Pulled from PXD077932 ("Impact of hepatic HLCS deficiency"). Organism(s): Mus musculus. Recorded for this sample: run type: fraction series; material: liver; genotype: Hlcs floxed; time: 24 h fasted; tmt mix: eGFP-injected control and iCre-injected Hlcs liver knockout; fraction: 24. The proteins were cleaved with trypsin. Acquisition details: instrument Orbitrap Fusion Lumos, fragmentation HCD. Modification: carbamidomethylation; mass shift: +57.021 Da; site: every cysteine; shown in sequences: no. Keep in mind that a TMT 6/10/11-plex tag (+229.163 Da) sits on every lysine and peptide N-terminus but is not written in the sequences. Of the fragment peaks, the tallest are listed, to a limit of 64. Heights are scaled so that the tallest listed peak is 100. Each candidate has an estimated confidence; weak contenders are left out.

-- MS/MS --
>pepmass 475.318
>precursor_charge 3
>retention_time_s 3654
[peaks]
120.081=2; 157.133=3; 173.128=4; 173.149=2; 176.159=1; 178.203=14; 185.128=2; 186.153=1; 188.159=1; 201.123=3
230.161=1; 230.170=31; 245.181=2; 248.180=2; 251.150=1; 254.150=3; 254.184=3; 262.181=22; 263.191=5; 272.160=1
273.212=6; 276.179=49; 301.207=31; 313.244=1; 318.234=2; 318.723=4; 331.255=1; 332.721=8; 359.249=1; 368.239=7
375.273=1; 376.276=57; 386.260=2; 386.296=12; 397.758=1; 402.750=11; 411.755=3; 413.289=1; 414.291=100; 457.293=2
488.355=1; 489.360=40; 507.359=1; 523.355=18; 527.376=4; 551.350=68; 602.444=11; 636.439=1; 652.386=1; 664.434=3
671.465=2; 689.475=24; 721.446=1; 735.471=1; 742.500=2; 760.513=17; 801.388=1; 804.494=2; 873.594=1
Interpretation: LHAIATVIK (moderate)
Precursor neutral mass: 1422.932 Da
Annotation:
376.28,y1 +K
489.36,y2 +I
245.18,y2^2
689.48,y4 +TV
760.51,y5 +A
873.59,y6 +I
551.35,b3 +LHA
276.18,b3^2
664.43,b4 +I
332.72,b4^2
735.47,b5 +A
368.24,b5^2
359.25,y1-17
671.47,y4-18
742.50,y5-18
523.36,a3
636.44,a4
157.13,int(AI-28)
173.13,int(TV-28)
185.13,int(AI)
201.12,int(TV)
254.15,int(ATV-18)
272.16,int(ATV)
230.17,whole tag